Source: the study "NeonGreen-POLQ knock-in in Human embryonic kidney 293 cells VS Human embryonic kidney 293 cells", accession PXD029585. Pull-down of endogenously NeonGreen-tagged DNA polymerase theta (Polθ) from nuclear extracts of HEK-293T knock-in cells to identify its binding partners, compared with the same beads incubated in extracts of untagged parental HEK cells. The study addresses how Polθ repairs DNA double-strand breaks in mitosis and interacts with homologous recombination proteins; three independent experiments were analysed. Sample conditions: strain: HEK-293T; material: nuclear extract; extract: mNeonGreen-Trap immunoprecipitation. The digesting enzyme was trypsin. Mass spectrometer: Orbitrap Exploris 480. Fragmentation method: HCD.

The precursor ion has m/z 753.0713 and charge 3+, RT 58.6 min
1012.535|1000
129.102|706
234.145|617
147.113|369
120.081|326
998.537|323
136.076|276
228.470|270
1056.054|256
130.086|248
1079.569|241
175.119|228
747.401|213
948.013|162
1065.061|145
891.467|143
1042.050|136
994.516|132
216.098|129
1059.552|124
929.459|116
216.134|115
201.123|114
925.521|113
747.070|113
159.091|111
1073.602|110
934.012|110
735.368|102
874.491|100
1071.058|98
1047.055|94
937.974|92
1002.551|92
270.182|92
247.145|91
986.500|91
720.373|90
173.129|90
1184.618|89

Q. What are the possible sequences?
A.
#1 VGLLQREEMQAQLRELESK | 0.99

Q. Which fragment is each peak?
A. 129.10 -> a2, 130.09 -> y1-NH3, 147.11 -> y1, 216.13 -> y2-H2O, 234.15 -> y2, 270.18 -> b3, 747.07 -> prec-H2O^3, 747.40 -> prec-NH3^3, 891.47 -> b15^2, 929.46 -> y15-NH3^2, 937.97 -> y15^2, 948.01 -> b16^2, 994.52 -> y16^2, 1002.55 -> y8, 1012.54 -> b17^2, 1042.05 -> y17-H2O^2, 1047.06 -> b18-H2O^2, 1056.05 -> b18^2, 1071.06 -> y18-NH3^2, 1073.60 -> y9, 1079.57 -> y18^2, 1184.62 -> b10

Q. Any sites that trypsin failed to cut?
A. Yes, 2: after R6 and R14.